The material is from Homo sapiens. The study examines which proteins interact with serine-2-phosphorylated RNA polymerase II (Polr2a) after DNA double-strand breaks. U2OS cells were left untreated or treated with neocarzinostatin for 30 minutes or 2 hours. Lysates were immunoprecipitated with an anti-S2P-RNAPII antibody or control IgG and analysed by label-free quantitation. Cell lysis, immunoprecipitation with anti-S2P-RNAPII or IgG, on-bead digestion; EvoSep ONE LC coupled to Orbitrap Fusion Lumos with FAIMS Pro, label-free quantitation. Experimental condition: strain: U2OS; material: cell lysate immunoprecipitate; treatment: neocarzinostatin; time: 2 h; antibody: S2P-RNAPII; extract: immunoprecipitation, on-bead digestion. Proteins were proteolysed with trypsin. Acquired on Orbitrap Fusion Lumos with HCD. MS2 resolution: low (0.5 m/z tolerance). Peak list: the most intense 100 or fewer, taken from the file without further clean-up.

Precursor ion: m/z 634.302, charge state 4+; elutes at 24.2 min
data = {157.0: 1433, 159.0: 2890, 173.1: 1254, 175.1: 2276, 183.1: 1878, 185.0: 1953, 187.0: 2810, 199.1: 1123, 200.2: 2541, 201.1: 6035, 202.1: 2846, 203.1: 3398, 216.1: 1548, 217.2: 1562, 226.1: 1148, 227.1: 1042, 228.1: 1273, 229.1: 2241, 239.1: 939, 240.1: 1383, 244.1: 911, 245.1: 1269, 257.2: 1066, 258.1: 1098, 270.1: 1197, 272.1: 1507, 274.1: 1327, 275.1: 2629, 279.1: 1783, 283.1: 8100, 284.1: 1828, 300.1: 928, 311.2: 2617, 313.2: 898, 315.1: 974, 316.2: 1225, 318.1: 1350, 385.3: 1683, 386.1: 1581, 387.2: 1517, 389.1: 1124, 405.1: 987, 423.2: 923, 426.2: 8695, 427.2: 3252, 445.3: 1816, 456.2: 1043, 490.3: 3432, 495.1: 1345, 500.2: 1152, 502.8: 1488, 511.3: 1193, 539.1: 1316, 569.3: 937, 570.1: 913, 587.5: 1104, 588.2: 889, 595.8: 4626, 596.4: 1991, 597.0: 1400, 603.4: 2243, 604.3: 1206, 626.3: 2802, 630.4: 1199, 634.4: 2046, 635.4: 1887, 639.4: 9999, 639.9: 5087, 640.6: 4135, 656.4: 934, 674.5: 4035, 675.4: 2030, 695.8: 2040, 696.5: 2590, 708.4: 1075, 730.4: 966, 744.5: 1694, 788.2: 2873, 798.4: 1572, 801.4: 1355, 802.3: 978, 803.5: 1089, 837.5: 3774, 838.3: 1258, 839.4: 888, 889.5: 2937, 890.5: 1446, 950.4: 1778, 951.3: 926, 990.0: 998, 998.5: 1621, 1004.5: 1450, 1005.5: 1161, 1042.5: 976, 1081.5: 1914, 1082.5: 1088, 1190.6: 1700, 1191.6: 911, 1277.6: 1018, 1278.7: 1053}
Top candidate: FYDLSDSDSNLSGEDSKALSQKK
Chance of being right: 99%
Molecular formula: C107H168N28O43 | Theoretical neutral mass: 2533.1820 Da | Explained intensity: 37% | Bond coverage: 13 of 22 | Protein match: ESF1 homolog (ESF1, Q9H501) | Location: 71-93 | Species: Homo sapiens | Neutral mass: 2533.179 Da | Order taken from the database: F1-Y2, D6-N10, G13-E14, S16-K17, S20-Q21
Marked peaks:
y_2-H2O 257.2
y_2-NH3 258.1
y_2 275.1
a_2 283.1
b_2 311.2
y_3-H2O 385.3
b_3 426.2
b_3 iso1 427.2
y_4 490.3
a_4 511.3
y_11++ 595.8
y_5 603.4
b_5 626.3
y_12++ 639.4
y_6 674.5
y_6 iso1 675.4
y_13++ 695.8
y_8 889.5
y_8 iso1 890.5
y_19++ 998.5
y_9 1004.5
y_9 iso1 1005.5
y_11 1190.6
y_11 iso1 1191.6
y_12 1277.6